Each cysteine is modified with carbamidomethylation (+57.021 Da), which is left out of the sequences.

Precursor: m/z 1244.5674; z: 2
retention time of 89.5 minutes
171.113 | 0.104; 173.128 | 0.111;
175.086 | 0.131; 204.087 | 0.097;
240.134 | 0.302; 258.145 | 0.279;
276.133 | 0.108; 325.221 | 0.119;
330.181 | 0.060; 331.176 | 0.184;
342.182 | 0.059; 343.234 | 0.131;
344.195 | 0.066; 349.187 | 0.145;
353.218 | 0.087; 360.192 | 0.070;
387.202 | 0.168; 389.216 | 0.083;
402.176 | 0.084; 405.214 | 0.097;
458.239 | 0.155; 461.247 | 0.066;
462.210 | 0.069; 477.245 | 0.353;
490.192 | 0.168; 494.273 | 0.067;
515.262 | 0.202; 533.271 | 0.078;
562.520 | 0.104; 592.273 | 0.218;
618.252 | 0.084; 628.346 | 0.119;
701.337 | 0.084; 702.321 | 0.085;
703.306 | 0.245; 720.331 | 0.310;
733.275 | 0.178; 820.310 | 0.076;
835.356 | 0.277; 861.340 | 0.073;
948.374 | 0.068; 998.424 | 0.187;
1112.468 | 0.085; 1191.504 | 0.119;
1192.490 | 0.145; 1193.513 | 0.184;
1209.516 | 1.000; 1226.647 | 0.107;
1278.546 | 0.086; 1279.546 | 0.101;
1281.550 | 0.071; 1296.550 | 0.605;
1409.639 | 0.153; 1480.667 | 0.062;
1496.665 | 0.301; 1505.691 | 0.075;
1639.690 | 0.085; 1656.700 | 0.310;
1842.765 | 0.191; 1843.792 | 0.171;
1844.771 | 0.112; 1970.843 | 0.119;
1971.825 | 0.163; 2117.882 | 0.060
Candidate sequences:
1) IGSIFGAWCSLSPNYDQDGAW[+15.9949]K	leaning
Measured neutral mass: 2487.120 Da
Assignments: y10 = 1209.516, y11 = 1296.550, y4 = 477.245, y14 = 1656.700, y6 = 720.331, b3-H2O = 240.134, y13 = 1496.665, b3 = 258.145, y7 = 835.356, y6-NH3 = 703.306, y5 = 592.273, y15 = 1842.765, y8 = 998.424, y2-H2O = 331.176, internal-PNYDQD = 733.275, internal-PNYD = 490.192, y12 = 1409.639, y10-NH3 = 1192.490, y2 = 349.187, y17 = 1970.843, b7-H2O = 628.346, y10-H2O = 1191.504, internal-FGA = 276.133, b2 = 171.113, y11-H2O isotope = 1279.546, internal-GSIF = 405.214, b4-H2O = 353.218, y11-H2O = 1278.546, y9 = 1112.468, y6-H2O = 702.321, internal-PNYDQ = 618.252, internal-IFGA = 389.216

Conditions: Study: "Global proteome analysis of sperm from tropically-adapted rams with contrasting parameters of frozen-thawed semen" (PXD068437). The sample originates from Ovis aries. Proteolysis was carried out with trypsin. Instrument used: Q Exactive Plus.